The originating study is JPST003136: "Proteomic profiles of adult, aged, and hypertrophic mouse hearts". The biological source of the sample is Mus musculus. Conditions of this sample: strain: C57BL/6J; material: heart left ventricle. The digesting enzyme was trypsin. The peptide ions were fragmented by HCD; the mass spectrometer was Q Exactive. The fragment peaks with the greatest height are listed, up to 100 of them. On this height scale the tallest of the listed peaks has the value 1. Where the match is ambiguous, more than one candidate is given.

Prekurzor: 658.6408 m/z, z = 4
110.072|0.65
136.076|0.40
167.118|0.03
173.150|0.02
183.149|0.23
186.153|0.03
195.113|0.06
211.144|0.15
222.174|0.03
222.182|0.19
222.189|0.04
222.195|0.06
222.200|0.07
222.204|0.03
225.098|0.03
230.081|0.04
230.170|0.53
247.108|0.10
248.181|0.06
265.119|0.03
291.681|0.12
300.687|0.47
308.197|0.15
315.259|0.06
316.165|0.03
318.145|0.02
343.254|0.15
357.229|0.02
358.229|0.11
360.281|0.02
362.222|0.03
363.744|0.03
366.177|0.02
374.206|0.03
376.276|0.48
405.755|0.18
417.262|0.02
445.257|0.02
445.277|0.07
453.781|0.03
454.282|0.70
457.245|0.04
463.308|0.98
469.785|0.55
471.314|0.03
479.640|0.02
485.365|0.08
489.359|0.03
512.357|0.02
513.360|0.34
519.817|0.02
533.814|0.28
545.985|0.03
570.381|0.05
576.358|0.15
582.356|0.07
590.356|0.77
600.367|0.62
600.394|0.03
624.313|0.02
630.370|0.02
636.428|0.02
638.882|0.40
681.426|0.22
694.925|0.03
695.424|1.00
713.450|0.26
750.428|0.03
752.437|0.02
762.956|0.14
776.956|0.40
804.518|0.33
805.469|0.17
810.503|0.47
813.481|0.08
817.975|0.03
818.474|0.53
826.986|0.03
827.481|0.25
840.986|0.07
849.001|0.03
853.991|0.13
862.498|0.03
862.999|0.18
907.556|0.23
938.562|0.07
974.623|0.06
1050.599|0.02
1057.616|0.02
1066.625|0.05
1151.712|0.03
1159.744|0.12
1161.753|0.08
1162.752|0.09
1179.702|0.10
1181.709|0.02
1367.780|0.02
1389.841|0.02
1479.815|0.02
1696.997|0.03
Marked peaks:
110.072: immonium H
136.076: immonium Y
167.118: internal PP-CO
183.149: internal LP-CO
195.113: internal PP
211.144: internal LP
225.098: internal HS
230.170: tag ion
247.108: internal YT-H2O
265.119: internal YT
291.681: y_3-H2O++
300.687: y_3++
308.197: internal PPL
357.229: y_4++
358.229: b_1+
363.744: b_4++
374.206: internal PIY
376.276: y_1+
405.755: y_5++
445.257: internal PPLH
445.277: y_6-H2O++
454.282: y_6++
463.308: y_2+
469.785: b_6++
471.314: b_2+
533.814: b_7++
570.381: b_3+
582.356: y_3-H2O+
590.356: b_8++
600.367: y_3+
630.370: b_9-NH3++
638.882: b_9++
695.424: b_10++
713.450: y_4+
776.956: b_11++
810.503: y_5+
818.474: b_12-H2O++
827.481: b_12++
853.991: b_13-H2O++
862.999: b_13++
907.556: y_6+
938.562: b_6+
1066.625: b_7+
1151.712: a_8+
1179.702: b_8+
1389.841: b_10+
Match: (+229.16)-QLVRPDQLPIYTAPPLHSK(+229.16), firm
Modified residues: a TMT 6/10/11-plex tag on the N-terminus and a TMT 6/10/11-plex tag on K19 | Chemical formula: C116[13C]8H201N29[15N]2O31 | Mass error: +1.0 ppm | Backbone bonds with an ion: 17 of 18 | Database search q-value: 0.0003 | Source protein: MICOS complex subunit Mic27 (Apool, Q78IK4) | Protein positions: 34-52 | Protein's organism: Mus musculus | Precursor neutral mass: 2630.534 Da | Residues the ladder does not order: P5-D6